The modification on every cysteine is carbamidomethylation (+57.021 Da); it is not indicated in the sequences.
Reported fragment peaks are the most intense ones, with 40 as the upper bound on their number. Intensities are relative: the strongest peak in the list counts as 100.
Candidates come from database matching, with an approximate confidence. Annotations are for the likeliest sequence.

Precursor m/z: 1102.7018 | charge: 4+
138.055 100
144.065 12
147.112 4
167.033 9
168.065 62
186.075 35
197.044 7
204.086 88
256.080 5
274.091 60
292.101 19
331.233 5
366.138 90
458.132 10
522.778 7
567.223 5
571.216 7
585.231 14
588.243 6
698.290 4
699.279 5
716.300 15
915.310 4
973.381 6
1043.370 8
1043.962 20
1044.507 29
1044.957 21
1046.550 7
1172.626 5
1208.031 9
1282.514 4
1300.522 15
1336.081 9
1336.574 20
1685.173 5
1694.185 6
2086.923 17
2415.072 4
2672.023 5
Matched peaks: -
Putative peptide: none found

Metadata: Taxonomy: Mus musculus. Sample details: strain: HEK293T (expression host); material: purified recombinant ADAMTSL2-Myc-6xHis protein. The peptides come from proteins digested with trypsin. Fragment spectra were generated by HCD and measured on Q Exactive.